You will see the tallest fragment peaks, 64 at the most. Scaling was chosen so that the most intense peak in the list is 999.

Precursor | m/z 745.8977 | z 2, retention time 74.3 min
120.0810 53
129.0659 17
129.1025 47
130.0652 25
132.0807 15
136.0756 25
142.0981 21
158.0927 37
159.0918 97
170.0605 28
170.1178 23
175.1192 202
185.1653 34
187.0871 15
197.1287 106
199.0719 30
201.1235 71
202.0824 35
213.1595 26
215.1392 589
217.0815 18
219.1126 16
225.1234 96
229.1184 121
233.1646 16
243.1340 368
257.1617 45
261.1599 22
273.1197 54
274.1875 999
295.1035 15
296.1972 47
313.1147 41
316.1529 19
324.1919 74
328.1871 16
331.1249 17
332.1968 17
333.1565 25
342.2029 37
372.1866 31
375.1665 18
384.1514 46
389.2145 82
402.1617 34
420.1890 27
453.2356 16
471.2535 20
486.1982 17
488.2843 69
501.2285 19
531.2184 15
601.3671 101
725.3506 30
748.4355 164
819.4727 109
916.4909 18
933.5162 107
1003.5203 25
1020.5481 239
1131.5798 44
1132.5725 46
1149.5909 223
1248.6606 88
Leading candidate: ELVESNAFIVDVR - 99%
Intensity explained: 88% | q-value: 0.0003 | Neutral mass: 1489.781 Da | Residues whose order the peaks leave open: E1-L2
Peak labels: {"y2": 274.1875, "a2": 215.1392, "b2": 243.1340, "y9": 1020.5481, "y10": 1149.5909, "y1": 175.1192, "y6": 748.4355, "int. VE": 229.1184, "y7": 819.4727, "y8": 933.5162, "y5": 601.3671, "b2-H2O": 225.1234, "y11": 1248.6606, "y3": 389.2145, "b3-H2O": 324.1919, "int. VE-CO": 201.1235, "y4": 488.2843, "int. SNA": 273.1197, "imm F": 120.0810, "y10-NH3": 1132.5725, "y2-NH3": 257.1617, "y10-H2O": 1131.5798, "int. ESN-H2O": 313.1147, "y1-NH3": 158.0927, "b3": 342.2029, "int. SN": 202.0824, "int. LV-CO": 185.1653, "int. ESNA": 402.1617, "y3-NH3": 372.1866, "b7-H2O": 725.3506, "int. ES-H2O": 199.0719, "int. SNAF": 420.1890, "int. LV": 213.1595, "int. NAF": 333.1565, "int. FI": 261.1599, "int. VES": 316.1529, "y8-NH3": 916.4909, "int. ES": 217.0815, "int. AFI": 332.1968, "int. ESN": 331.1249, "int. IVD": 328.1871, "b4-H2O": 453.2356, "int. FI-CO": 233.1646, "int. AF": 219.1126}

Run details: Biological source: Treponema denticola ATCC 35405. Conditions of this sample: strain: ATCC 35405. Protein cleavage by trypsin. Instrument: Q Exactive; fragmentation: HCD.